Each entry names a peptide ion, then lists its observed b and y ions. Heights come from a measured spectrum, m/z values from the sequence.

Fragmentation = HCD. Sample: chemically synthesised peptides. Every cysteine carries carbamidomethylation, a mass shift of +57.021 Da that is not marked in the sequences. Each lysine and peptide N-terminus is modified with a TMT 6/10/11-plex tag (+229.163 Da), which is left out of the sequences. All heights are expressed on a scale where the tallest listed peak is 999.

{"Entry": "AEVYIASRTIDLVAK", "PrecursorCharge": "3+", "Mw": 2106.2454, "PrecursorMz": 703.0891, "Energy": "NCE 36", "msms": [[301.207, 130, "b1"], [376.276, 619, "y1"], [430.250, 230, "b2"], [447.313, 370, "y2"], [529.318, 150, "b3"], [546.381, 180, "y3"], [560.322, 120, "b8++"], [572.866, 20, "y8++"], [610.845, 40, "b9++"], [616.382, 20, "y9++"], [651.901, 40, "y10++"], [659.465, 589, "y4"], [667.388, 40, "b10++"], [692.382, 200, "b4"], [708.443, 50, "y11++"], [724.901, 999, "b11++"], [774.492, 130, "y5"], [781.443, 70, "b12++"], [789.974, 70, "y12++"], [805.466, 120, "b5"], [830.977, 60, "b13++"], [839.509, 90, "y13++"], [866.496, 50, "b14++"], [876.503, 100, "b6"], [887.576, 40, "y6"], [904.030, 60, "y14++"], [963.535, 20, "b7"], [988.624, 70, "y7"]]}

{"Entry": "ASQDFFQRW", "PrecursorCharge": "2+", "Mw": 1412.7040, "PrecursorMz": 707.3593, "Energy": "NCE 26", "msms": [[205.097, 30, "y1"], [301.207, 150, "b1"], [361.198, 50, "y2"], [388.239, 40, "b2"], [516.298, 60, "b3"], [605.314, 370, "b8++"], [631.325, 999, "b4"], [636.325, 40, "y4"], [778.393, 240, "b5"], [783.394, 829, "y5"], [898.421, 60, "y6"], [925.462, 180, "b6"], [1026.479, 60, "y7"], [1053.520, 150, "b7"], [1113.511, 150, "y8"]]}

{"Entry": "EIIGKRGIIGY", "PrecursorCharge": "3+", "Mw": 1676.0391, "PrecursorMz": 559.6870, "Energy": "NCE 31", "msms": [[182.081, 472, "y1"], [239.103, 749, "y2"], [352.187, 194, "y3"], [359.213, 416, "b1"], [472.297, 361, "b2"], [500.334, 250, "b5++"], [546.840, 222, "y8++"], [578.384, 166, "b6++"], [585.381, 333, "b3"], [603.382, 361, "y9++"], [659.924, 999, "y10++"], [663.437, 139, "b8++"], [719.979, 194, "b9++"], [748.490, 166, "b10++"]]}

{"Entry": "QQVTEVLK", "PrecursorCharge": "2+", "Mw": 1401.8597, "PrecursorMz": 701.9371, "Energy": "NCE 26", "msms": [[358.229, 999, "b1"], [376.276, 999, "y1"], [486.287, 999, "b2"], [489.360, 500, "y2"], [585.356, 999, "b3"], [588.428, 500, "y3"], [815.446, 500, "b5"], [818.518, 999, "y5"], [914.514, 999, "b6"], [917.587, 500, "y6"], [1027.599, 999, "b7"], [1045.646, 999, "y7"]]}

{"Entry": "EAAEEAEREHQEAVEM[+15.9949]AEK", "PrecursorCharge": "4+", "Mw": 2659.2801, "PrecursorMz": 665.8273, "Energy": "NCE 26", "msms": [[362.199, 216, "y4++"], [376.276, 378, "y1"], [426.720, 162, "y5++"], [476.255, 54, "y6++"], [503.909, 81, "b11+++"], [505.318, 567, "y2"], [546.923, 324, "b12+++"], [570.602, 999, "b13+++"], [576.355, 675, "y3"], [603.625, 486, "b14+++"], [630.330, 27, "b4"], [646.639, 837, "b15+++"], [691.331, 162, "b10++"], [695.651, 864, "b16+++"], [719.330, 378, "b17+++"], [723.391, 297, "y4"], [755.360, 81, "b11++"], [759.372, 27, "b5"], [762.344, 189, "b18+++"], [819.881, 135, "b12++"], [852.433, 270, "y5"], [855.400, 405, "b13++"], [904.934, 567, "b14++"], [951.502, 54, "y6"], [969.456, 351, "b15++"], [1042.973, 27, "b16++"]]}

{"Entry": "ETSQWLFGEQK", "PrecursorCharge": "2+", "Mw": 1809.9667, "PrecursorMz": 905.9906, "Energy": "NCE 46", "msms": [[359.213, 999, "b1"], [376.276, 370, "y1"], [460.260, 529, "b2"], [504.334, 160, "y2"], [547.292, 589, "b3"], [633.377, 50, "y3"], [675.351, 869, "b4"], [676.364, 140, "y9++"], [690.398, 180, "y4"], [837.467, 110, "y5"], [861.430, 260, "b5"], [950.551, 50, "y6"], [974.514, 80, "b6"], [1121.583, 20, "b7"]]}

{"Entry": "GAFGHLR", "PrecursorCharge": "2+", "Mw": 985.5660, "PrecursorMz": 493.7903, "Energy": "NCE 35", "msms": [[175.119, 999, "y1"], [287.192, 70, "b1"], [288.203, 90, "y2"], [350.192, 390, "b5++"], [350.698, 160, "y6++"], [358.229, 80, "b2"], [406.734, 70, "b6++"], [505.297, 90, "b3"], [562.319, 350, "b4"], [699.378, 320, "b5"], [700.389, 160, "y6"], [812.462, 120, "b6"]]}

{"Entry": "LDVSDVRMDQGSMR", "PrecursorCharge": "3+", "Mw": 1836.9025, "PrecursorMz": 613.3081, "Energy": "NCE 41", "msms": [[175.119, 519, "y1"], [306.159, 30, "y2"], [343.254, 110, "b1"], [393.191, 20, "y3"], [450.213, 80, "y4"], [458.281, 500, "b2"], [490.724, 20, "y8++"], [507.793, 30, "b7++"], [540.258, 999, "y9++"], [557.350, 130, "b3"], [578.271, 410, "y5"], [630.826, 110, "b9++"], [644.382, 100, "b4"], [690.822, 90, "y12++"], [693.298, 110, "y6"], [748.335, 30, "y13++"], [759.409, 619, "b5"], [766.882, 30, "b12++"], [824.339, 190, "y7"], [832.403, 40, "b13++"], [858.477, 30, "b6"]]}

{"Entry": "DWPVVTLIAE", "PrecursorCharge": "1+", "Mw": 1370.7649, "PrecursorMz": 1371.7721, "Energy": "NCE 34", "msms": [[345.197, 859, "b1"], [531.276, 889, "b2"], [628.329, 420, "b3"], [727.398, 999, "b4"], [826.466, 869, "b5"], [927.514, 799, "b6"], [1040.598, 609, "b7"], [1153.682, 410, "b8"], [1224.719, 240, "b9"]]}

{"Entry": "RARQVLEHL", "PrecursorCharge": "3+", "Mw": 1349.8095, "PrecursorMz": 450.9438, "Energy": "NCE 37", "msms": [[132.102, 120, "y1"], [193.639, 10, "b1++"], [269.161, 160, "y2"], [307.208, 30, "b3++"], [371.238, 40, "b4++"], [386.271, 20, "b1"], [420.772, 110, "b5++"], [477.314, 210, "b6++"], [541.835, 999, "b7++"], [610.356, 130, "y5"], [1082.663, 30, "b7"]]}

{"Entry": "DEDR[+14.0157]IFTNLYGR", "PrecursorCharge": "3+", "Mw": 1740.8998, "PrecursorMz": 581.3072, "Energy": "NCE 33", "msms": [[175.119, 619, "y1"], [232.140, 110, "y2"], [345.197, 440, "b1"], [380.195, 480, "b4++"], [395.204, 250, "y3"], [436.737, 110, "b5++"], [474.240, 669, "b2"], [508.288, 190, "y4"], [560.795, 90, "b7++"], [577.327, 999, "y9++"], [589.267, 869, "b3"], [617.817, 879, "b8++"], [622.331, 250, "y5"], [634.841, 599, "y10++"], [674.359, 589, "b9++"], [699.362, 400, "y11++"], [723.378, 470, "y6"], [755.891, 240, "b10++"], [784.401, 330, "b11++"], [870.447, 420, "y7"], [983.531, 290, "y8"]]}

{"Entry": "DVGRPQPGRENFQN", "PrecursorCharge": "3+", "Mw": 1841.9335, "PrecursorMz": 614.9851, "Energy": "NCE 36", "msms": [[133.061, 275, "y1"], [261.119, 101, "y2"], [329.198, 999, "b4++"], [345.197, 507, "b1"], [377.724, 43, "b5++"], [408.188, 14, "y3"], [441.753, 420, "b6++"], [444.266, 188, "b2"], [481.228, 29, "y8++"], [501.287, 246, "b3"], [518.790, 130, "b8++"], [593.784, 43, "y10++"], [596.841, 43, "b9++"], [657.388, 58, "b4"], [661.362, 72, "b10++"], [700.345, 58, "y12++"], [718.384, 72, "b11++"], [749.879, 608, "y13++"], [791.918, 87, "b12++"], [961.449, 290, "y8"], [1186.560, 174, "y10"]]}

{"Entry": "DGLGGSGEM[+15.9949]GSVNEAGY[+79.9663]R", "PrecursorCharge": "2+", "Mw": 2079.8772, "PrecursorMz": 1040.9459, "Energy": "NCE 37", "msms": [[175.119, 360, "y1"], [345.197, 999, "b1"], [402.219, 470, "b2"], [418.149, 80, "y2"], [475.170, 170, "y3"], [515.303, 529, "b3"], [546.207, 629, "y4"], [572.324, 320, "b4"], [629.346, 190, "b5"], [675.250, 120, "y5"], [716.378, 190, "b6"], [773.399, 160, "b7"], [789.293, 190, "y6"], [888.361, 140, "y7"], [902.442, 509, "b8"], [975.393, 120, "y8"], [1032.415, 400, "y9"], [1049.477, 30, "b9"]]}

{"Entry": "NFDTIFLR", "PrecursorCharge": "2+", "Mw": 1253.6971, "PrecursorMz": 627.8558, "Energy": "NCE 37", "msms": [[175.119, 899, "y1"], [288.203, 90, "y2"], [344.213, 270, "b1"], [435.271, 90, "y3"], [491.282, 110, "b2"], [548.355, 70, "y4"], [606.308, 929, "b3"], [649.403, 999, "y5"], [707.356, 799, "b4"], [764.430, 120, "y6"], [820.440, 749, "b5"], [911.499, 190, "y7"], [967.509, 480, "b6"]]}